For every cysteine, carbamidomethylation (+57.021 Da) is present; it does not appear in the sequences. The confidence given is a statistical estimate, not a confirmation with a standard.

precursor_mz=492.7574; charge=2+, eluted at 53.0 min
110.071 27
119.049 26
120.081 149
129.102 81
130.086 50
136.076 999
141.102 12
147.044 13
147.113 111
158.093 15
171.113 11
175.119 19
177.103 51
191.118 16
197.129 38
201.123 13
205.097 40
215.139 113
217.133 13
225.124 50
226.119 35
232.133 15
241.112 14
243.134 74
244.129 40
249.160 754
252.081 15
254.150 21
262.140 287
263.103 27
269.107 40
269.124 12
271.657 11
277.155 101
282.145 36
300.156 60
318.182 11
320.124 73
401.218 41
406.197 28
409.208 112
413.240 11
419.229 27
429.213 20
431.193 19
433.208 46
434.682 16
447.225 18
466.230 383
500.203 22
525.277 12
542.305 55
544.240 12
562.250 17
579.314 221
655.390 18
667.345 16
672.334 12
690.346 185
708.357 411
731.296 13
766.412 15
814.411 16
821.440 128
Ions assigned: 147.113 (y1) | 262.140 (y2) | 409.208 (y3) | 466.230 (y4) | 579.314 (y5) | 708.357 (y6) | 821.440 (y7) | 277.155 (b2) | 406.197 (b3) | 129.102 (y1-H2O) | 130.086 (y1-NH3) | 244.129 (y2-H2O) | 690.346 (y6-H2O) | 249.160 (a2) | 171.113 (internal IG) | 177.103 (internal GF-CO) | 205.097 (internal GF) | 215.139 (internal IE-CO) | 225.124 (internal IE-H2O) | 243.134 (internal IE) | 263.103 (internal FD) | 282.145 (internal EIG-H2O) | 300.156 (internal EIG) | 318.182 (internal IGF) | 320.124 (internal GFD) | 413.240 (internal IEIG) | 433.208 (internal IGFD) | 447.225 (internal EIGF) | 120.081 (F immonium) | 136.076 (Y immonium)
Candidate peptides: {"YIEIGFDK": "80%", "YIQ[Deamidated]IGFDK": "10%"}

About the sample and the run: Species: Homo sapiens. Sample details: clinical group: histologically normal; time: adult; material: retina; extract: basic reversed-phase peptide fractionation; method: basic reversed-phase fractionation, LTQ Orbitrap Elite; fraction: 13. Peptides were generated by digestion with trypsin. Fragmentation method: HCD.